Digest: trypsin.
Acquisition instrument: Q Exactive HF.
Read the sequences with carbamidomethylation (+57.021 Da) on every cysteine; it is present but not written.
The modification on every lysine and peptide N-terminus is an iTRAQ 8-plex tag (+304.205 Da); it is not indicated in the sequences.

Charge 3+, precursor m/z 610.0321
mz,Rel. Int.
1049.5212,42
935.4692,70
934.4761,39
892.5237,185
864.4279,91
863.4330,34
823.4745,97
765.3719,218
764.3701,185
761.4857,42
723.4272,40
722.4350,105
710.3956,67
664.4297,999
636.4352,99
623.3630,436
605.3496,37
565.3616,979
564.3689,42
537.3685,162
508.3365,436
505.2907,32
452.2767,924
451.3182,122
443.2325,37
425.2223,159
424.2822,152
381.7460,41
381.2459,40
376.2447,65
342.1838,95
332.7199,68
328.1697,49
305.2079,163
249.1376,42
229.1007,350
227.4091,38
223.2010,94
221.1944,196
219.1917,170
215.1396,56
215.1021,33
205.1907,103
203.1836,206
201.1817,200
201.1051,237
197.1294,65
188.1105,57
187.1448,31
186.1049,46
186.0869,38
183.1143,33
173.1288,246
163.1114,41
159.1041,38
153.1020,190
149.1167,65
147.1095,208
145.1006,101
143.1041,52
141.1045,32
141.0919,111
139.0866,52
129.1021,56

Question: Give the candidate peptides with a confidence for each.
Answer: FIVPMLTVDGK [near certain, 99%]

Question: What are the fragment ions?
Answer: internal-LT-28 at 187.1448 | internal-VP at 197.1294 | internal-PM-28 at 201.1051 | internal-VD at 215.1021 | internal-LT at 215.1396 | internal-PM at 229.1007 | internal-VPM at 328.1697 | internal-PML at 342.1838 | a1 at 424.2822 | internal-PMLT at 443.2325 | y1 at 451.3182 | b1 at 452.2767 | y2 at 508.3365 | a2 at 537.3685 | b2 at 565.3616 | y3-18 at 605.3496 | y3 at 623.3630 | a3 at 636.4352 | b3 at 664.4297 | y4 at 722.4350 | b4 at 761.4857 | y5 at 823.4745 | b5 at 892.5237